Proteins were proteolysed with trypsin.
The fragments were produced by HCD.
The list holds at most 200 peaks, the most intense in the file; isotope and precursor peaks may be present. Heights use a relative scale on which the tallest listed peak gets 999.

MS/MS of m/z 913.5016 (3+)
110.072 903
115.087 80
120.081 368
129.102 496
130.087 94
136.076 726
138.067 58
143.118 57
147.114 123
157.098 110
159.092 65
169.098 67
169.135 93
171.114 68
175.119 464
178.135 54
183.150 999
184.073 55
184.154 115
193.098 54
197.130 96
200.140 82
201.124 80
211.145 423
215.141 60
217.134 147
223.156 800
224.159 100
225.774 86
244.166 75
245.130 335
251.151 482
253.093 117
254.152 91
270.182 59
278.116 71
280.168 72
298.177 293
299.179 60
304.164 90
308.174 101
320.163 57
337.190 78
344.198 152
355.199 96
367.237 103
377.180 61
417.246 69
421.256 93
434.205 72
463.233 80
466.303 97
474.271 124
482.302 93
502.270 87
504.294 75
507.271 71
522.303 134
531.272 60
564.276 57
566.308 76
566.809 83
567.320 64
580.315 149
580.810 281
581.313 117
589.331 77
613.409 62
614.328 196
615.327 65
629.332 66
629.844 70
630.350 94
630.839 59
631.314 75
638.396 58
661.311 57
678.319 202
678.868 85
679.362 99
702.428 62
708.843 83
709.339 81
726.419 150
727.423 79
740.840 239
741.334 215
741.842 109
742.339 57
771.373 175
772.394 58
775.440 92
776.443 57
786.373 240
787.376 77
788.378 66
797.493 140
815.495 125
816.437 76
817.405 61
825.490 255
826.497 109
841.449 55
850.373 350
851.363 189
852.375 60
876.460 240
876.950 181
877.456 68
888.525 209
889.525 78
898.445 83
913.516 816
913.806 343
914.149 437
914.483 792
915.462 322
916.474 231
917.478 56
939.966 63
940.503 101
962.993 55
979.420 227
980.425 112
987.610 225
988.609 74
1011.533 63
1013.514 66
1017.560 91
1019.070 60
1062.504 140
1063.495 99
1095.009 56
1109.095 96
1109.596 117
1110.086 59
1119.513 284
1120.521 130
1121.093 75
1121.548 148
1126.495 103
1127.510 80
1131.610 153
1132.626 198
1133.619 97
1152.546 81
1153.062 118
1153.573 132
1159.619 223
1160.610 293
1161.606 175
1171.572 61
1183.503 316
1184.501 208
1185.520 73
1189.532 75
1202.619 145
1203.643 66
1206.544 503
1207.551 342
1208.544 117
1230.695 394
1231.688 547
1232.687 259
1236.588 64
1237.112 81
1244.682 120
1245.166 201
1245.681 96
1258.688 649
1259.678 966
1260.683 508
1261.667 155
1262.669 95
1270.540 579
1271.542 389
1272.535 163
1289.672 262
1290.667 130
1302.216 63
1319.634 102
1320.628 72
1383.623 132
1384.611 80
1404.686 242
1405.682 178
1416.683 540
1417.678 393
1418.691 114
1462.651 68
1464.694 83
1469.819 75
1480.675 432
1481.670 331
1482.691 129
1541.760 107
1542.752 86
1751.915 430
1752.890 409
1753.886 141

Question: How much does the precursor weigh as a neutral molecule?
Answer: Multiplying (m/z − 1.00728) by 3 gives a neutral mass of 2737.483 Da.

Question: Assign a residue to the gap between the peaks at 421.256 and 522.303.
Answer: Difference 101.047, in line with threonine (T) (residue mass 101.048).

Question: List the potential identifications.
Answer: HIGITPVGLVPLHDSANSDIIVLSDR [0.99]

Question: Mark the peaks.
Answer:
- y1, 175.119
- y3, 377.180
- y5, 589.331
- y6, 702.428
- y7, 815.495
- y9, 1017.560
- y10, 1131.610
- y10++, 566.308
- y11, 1202.619
- y12, 1289.672
- y13, 1404.686
- y14, 1541.760
- y14++, 771.373
- y16, 1751.915
- y16++, 876.460
- y21++, 1109.095
- y22++, 1159.619
- y24++, 1244.682
- b2, 251.151
- b3, 308.174
- b4, 421.256
- b5, 522.303
- b8, 775.440
- b9, 888.525
- b10, 987.610
- y7-H2O, 797.493
- b5-H2O, 504.294
- a2, 223.156
- PVG internal, 254.152
- VGL internal, 270.182
- TPV-H2O internal, 280.168
- TPV internal, 298.177
- TPVG internal, 355.199
- PVGL internal, 367.237
- PLHD internal, 463.233
- PVGLV internal, 466.303
- immonium H, 110.072
- a2 13C, 224.159
- TPV internal 13C, 299.179
- y10++ 13C, 566.809
- b8 13C, 776.443
- b9 13C, 889.525
- b10 13C, 988.609
- y21++ 13C, 1109.596
- y12 13C, 1290.667
- y13 13C, 1405.682
- y14 13C, 1542.752

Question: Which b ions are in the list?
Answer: b2, b3, b4, b5, b8, b9 and b10.

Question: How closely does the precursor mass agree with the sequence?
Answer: Compared with the calculated m/z (913.4994), the error amounts to +2.4 ppm.

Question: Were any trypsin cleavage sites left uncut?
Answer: It has none.